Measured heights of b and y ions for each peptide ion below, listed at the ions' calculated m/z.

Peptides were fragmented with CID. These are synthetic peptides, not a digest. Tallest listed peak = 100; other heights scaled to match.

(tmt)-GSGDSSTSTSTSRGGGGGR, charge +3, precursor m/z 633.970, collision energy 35
287.192; 2 b1,
346.183; 2 y4,
352.183; 4 y8++,
374.224; 2 b2,
402.707; 8 y9++,
403.205; 6 y5,
431.245; 2 b3,
460.226; 15 y6,
496.747; 3 y11++,
540.263; 6 y12++,
546.272; 57 b4,
590.787; 2 y13++,
616.327; 22 y7,
677.819; 100 y15++,
703.359; 3 y8,
720.336; 11 b6,
720.842; 6 b13++,
735.332; 3 y16++,
749.353; 2 b14++,
763.843; 4 y17++,
777.863; 2 b15++,
804.407; 1 y9,
806.374; 3 b16++,
807.359; 4 y18++,
821.384; 9 b7,
834.885; 4 b17++,
863.396; 32 b18++,
891.439; 1 y10,
908.416; 3 b8,
992.487; 1 y11,
1009.464; 3 b9,
1096.496; 1 b10,
1180.567; 1 y13

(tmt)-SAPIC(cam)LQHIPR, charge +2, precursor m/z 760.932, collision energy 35
272.172; 15 y2,
317.202; 28 b1,
385.256; 8 y3,
388.239; 38 b2,
462.248; 2 y7++,
485.292; 21 b3,
522.315; 12 y4,
567.316; 7 y9++,
568.808; 53 b8++,
598.376; 31 b4,
602.835; 8 y10++,
625.350; 18 b9++,
650.373; 10 y5,
673.876; 5 b10++,
871.491; 12 b6,
923.488; 30 y7,
999.549; 48 b7,
1036.572; 16 y8,
1133.625; 100 y9,
1136.608; 22 b8,
1204.662; 29 y10,
1249.693; 29 b9,
1346.745; 7 b10

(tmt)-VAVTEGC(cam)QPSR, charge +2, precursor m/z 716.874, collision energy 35
324.150; 3 y5++,
329.239; 47 b1,
359.204; 11 y3,
400.276; 54 b2,
487.262; 4 y4,
499.344; 48 b3,
600.392; 23 b4,
647.293; 5 y5,
704.314; 64 y6,
729.434; 36 b5,
786.456; 10 b6,
833.357; 18 y7,
934.405; 65 y8,
946.487; 15 b7,
1033.473; 36 y9,
1074.545; 43 b8,
1104.510; 100 y10,
1258.630; 9 b10

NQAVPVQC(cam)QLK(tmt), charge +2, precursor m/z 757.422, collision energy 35
243.109; 7 b2,
314.146; 20 b3,
376.276; 10 y1,
413.214; 20 b4,
489.360; 2 y2,
502.792; 1 y6++,
551.318; 13 y7++,
600.852; 5 y8++,
609.336; 2 b6,
617.418; 2 y3,
636.371; 4 y9++,
700.400; 4 y10++,
737.394; 2 b7,
777.449; 4 y4,
897.425; 1 b8,
905.508; 5 y5,
1004.576; 1 y6,
1101.629; 100 y7,
1138.567; 4 b10,
1200.697; 5 y8,
1271.734; 2 y9

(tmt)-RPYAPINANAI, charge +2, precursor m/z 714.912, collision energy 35
386.271; 8 b1,
407.742; 3 b5++,
464.284; 4 b6++,
521.306; 18 b7++,
556.824; 22 b8++,
613.846; 100 b9++,
646.387; 5 b3,
649.364; 81 b10++,
717.424; 2 b4,
783.436; 2 y8,
927.561; 12 b6,
1041.604; 7 b7,
1043.552; 6 y10,
1112.641; 9 b8,
1226.684; 3 b9,
1297.721; 1 b10

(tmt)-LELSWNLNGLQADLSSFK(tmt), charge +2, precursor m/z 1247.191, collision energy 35
376.276; 20 y1,
472.297; 39 b2,
523.344; 12 y2,
585.381; 27 b3,
610.376; 22 y3,
672.413; 39 b4,
697.408; 39 y4,
810.492; 100 y5,
818.449; 2 y13++,
858.492; 24 b5,
911.488; 5 y14++,
925.519; 34 y6,
955.004; 7 y15++,
972.535; 63 b6,
996.556; 59 y7,
1011.547; 5 y16++,
1076.068; 7 y17++,
1085.619; 51 b7,
1124.615; 51 y8,
1199.662; 61 b8,
1237.699; 2 y9,
1256.684; 15 b9,
1294.720; 56 y10,
1369.768; 44 b10,
1408.763; 46 y11,
1497.826; 27 b11,
1521.847; 24 y12,
1568.863; 15 b12,
1635.890; 41 y13,
1683.890; 51 b13,
1796.974; 12 b14,
1821.970; 15 y14,
1884.006; 7 b15,
1909.002; 20 y15

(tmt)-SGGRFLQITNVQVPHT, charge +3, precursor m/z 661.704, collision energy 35
257.124; 2 y2,
354.177; 18 y3,
488.282; 4 b7++,
544.824; 2 b8++,
595.348; 4 b9++,
652.370; 7 b10++,
701.904; 25 b11++,
765.933; 96 b12++,
815.467; 100 b13++,
863.994; 2 b14++

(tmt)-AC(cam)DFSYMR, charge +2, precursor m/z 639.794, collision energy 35
301.207; 4 b1,
461.238; 6 b2,
469.223; 2 y3,
489.694; 4 y7++,
556.255; 3 y4,
576.265; 100 b3,
703.323; 94 y5,
723.333; 7 b4,
810.365; 14 b5,
818.350; 4 y6,
973.429; 20 b6,
978.381; 9 y7,
1104.469; 17 b7

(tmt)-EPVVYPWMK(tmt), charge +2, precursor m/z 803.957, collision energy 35
359.213; 71 b1,
376.276; 20 y1,
395.728; 2 y4++,
456.266; 7 b2,
477.259; 2 y5++,
507.316; 18 y2,
555.334; 33 b3,
624.854; 6 y8++,
654.402; 67 b4,
693.396; 8 y3,
790.448; 100 y4,
817.466; 38 b5,
914.518; 2 b6,
953.512; 61 y5,
1052.580; 20 y6,
1100.598; 7 b7,
1151.648; 3 y7,
1231.638; 7 b8,
1248.701; 88 y8

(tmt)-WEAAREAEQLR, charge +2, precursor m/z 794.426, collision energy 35
288.203; 4 y2,
373.196; 2 y6++,
416.250; 99 b1,
422.237; 2 b5++,
451.246; 2 y7++,
486.759; 5 b6++,
486.765; 6 y8++,
522.283; 39 y9++,
545.292; 63 b2,
586.805; 33 y10++,
616.329; 94 b3,
650.828; 57 b9++,
687.366; 32 b4,
707.370; 100 b10++,
745.384; 39 y6,
843.467; 22 b5,
901.485; 5 y7,
972.522; 46 y8,
1043.547; 42 b7,
1172.590; 73 b8,
1300.648; 14 b9,
1413.732; 51 b10

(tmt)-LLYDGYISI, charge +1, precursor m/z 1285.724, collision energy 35
456.338; 10 b2,
619.402; 15 b3,
734.429; 100 b4,
791.450; 8 b5,
830.393; 2 y7,
943.477; 3 y8,
954.513; 31 b6,
1067.597; 39 b7,
1154.630; 16 b8

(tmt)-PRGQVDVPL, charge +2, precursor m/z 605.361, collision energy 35
229.155; 18 y2,
328.223; 2 y3,
384.240; 1 b5++,
441.753; 100 b6++,
443.250; 1 y4,
483.324; 2 b2,
491.288; 26 b7++,
539.814; 10 b8++,
540.346; 6 b3,
767.473; 1 b5,
882.500; 14 b6,
883.500; 6 y8,
981.568; 37 b7

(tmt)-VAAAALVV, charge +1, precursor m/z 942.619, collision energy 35
329.239; 3 b1,
400.276; 4 b2,
401.276; 1 y4,
471.313; 7 b3,
472.313; 5 y5,
542.350; 11 b4,
543.350; 5 y6,
613.387; 10 b5,
614.387; 6 y7,
726.471; 20 b6,
825.540; 100 b7

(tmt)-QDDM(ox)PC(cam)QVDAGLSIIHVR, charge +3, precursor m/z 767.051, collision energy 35
274.187; 1 y2,
358.229; 1 b1,
362.727; 1 y6++,
411.246; 5 y3,
419.269; 1 y7++,
447.780; 2 y8++,
473.256; 5 b2,
483.298; 5 y9++,
524.330; 9 y4,
540.812; 4 y10++,
588.283; 7 b3,
590.346; 4 y11++,
637.414; 7 y5,
654.375; 5 y12++,
724.446; 25 y6,
734.390; 32 y13++,
735.318; 100 b4,
782.917; 5 y14++,
832.371; 5 b5,
837.531; 6 y7,
856.435; 9 y15++,
894.552; 14 y8,
913.948; 4 y16++,
965.589; 7 y9,
971.461; 4 y17++,
992.401; 6 b6,
1013.482; 5 b16++,
1063.016; 9 b17++,
1080.616; 14 y10,
1120.460; 5 b7,
1179.684; 5 y11,
1219.528; 2 b8,
1334.555; 2 b9